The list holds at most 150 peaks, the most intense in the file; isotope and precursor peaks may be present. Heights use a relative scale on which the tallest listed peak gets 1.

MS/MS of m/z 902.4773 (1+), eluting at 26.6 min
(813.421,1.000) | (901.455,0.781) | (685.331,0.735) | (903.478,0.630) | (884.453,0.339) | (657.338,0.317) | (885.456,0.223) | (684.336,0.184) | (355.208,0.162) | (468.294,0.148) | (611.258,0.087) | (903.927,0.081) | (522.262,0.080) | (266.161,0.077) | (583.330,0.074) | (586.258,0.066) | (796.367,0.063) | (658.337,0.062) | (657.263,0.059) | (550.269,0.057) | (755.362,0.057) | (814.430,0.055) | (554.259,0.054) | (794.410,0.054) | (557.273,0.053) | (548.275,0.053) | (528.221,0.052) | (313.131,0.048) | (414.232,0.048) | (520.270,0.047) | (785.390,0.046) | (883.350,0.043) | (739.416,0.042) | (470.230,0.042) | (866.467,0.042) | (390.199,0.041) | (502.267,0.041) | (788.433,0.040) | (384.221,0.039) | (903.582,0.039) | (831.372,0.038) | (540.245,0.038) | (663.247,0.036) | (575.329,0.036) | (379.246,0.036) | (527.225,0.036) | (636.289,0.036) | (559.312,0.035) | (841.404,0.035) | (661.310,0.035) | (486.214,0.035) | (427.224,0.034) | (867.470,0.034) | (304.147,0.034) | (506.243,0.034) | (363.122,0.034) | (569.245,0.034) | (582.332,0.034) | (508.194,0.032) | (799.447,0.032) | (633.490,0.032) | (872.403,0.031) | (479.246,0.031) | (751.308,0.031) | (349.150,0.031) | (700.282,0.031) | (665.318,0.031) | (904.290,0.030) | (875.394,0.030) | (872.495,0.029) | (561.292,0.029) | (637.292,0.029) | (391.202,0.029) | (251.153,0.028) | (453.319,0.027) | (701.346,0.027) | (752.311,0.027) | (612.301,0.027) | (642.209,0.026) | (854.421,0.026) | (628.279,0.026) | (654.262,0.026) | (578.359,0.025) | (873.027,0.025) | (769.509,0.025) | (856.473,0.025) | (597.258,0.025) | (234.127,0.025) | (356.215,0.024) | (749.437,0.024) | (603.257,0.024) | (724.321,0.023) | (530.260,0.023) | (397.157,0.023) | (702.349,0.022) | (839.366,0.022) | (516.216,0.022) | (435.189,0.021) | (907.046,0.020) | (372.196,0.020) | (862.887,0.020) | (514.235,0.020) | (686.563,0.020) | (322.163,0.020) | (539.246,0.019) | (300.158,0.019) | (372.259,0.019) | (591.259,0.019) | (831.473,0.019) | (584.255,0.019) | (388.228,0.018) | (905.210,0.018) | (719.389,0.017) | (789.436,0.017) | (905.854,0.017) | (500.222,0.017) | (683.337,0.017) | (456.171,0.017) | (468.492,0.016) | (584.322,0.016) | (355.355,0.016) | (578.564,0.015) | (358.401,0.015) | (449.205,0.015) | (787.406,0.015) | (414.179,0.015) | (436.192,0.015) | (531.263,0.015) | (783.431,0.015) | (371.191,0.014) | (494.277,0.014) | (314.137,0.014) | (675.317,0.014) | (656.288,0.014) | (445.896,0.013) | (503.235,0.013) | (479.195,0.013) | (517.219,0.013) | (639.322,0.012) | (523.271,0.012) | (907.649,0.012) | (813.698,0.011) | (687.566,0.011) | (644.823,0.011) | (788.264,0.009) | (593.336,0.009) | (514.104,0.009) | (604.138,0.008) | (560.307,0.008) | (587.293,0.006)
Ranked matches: {"YGVDLHKA": "near certain"}
Calculated mass: 901.4658 Da
Precursor error: +4.7 ppm
Share of listed intensity explained: 40%
Source protein: Protein 4.1 (EPB41, P11171)
Neutral mass: 901.470 Da
Order not shown by the fragments: G2-V3
What each peak is: 251.153: internal-LH, 266.161: internal-HK, 355.208: y3, 356.215: y3 M+1, 379.246: internal-LHK, 435.189: b4, 468.294: y4, 494.277: internal-DLHK, 520.270: a5, 530.260: b5-H2O, 531.263: b5-H2O M+1, 548.275: b5, 583.330: y5, 657.338: a6, 658.337: a6 M+1, 685.331: b6, 739.416: y7, 813.421: b7, 814.430: b7 M+1, 884.453: precursor-H2O, 885.456: precursor-H2O M+1

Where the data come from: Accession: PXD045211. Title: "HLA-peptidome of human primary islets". Organism(s): Homo sapiens. Sample details: material: pancreatic islets; clinical group: non-diabetic donor; treatment: none (untreated); extract: HLA class I-bound peptides (W6/32 immunoprecipitation). Digestion enzyme: none used. What were the spectra measured on? timsTOF SCP.